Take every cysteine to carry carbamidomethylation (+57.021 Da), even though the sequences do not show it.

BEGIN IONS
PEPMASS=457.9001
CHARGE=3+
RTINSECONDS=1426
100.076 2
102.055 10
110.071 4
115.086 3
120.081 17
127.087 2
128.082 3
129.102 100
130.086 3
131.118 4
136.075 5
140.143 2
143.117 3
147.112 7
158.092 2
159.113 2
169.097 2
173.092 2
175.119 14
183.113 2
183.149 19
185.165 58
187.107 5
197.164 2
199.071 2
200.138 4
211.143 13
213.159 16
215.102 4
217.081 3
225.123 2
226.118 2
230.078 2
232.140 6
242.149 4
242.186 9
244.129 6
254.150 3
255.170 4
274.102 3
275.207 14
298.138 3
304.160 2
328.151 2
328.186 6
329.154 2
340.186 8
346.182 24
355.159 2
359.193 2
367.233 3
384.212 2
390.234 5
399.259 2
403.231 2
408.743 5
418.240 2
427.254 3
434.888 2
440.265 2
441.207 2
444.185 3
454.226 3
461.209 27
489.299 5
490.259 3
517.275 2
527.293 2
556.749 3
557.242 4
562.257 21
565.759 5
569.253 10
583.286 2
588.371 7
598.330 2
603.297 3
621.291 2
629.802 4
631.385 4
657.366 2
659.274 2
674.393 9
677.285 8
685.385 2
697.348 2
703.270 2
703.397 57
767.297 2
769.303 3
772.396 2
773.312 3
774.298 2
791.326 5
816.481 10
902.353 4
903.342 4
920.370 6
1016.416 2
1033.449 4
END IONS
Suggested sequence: LKPLENDTDNGR (confidence 99%)
Mods: none; Calculated mass: 1370.6790 Da; Precursor mass error: -0.4 ppm; Intensity explained: 28%; Cleavages seen: 11 of 11; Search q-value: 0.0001; Precursor neutral mass: 1370.678 Da
Marked peaks: 175.12 is y1 | 232.14 is y2 | 346.18 is y3 | 461.21 is y4 | 562.26 is y5 | 677.29 is y6 | 791.33 is y7 | 920.37 is y8 | 1033.45 is y9 | 565.76 is y10++ | 629.80 is y11++ | 242.19 is b2 | 158.09 is y1-NH3 | 329.15 is y3-NH3 | 444.19 is y4-NH3 | 659.27 is y6-H2O | 773.31 is y7-H2O | 774.30 is y7-NH3 | 902.35 is y8-H2O | 903.34 is y8-NH3 | 556.75 is y10-H2O++ | 557.24 is y10-NH3++ | 621.29 is y11-NH3++ | 340.19 is int. PLE | 454.23 is int. PLEN | 569.25 is int. PLEND | 102.06 is Imm-E
Likely interfering peptide: VIDVVDKK/2 at m/z 458.28, with 147.11 is y1 | 213.16 is b2 | 275.21 is y2 | 328.19 is b3 | 390.23 is y3 | 427.25 is b4 | 489.30 is y4 | 588.37 is y5 | 703.40 is y6 | 816.48 is y7

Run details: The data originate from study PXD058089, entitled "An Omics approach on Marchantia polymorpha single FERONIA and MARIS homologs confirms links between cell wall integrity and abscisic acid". The material is from Marchantia polymorpha. Sample details: run type: fraction series; material: thallus with rhizoids; pooled conditions: Tak-1, Tak-2, Mpfer-1, Mpmri-1; extract: strong cation exchange fractionation; fraction: SCX fraction 7. Protease for the digest: trypsin. The peptide ions were fragmented by HCD; the mass spectrometer was Q Exactive Plus.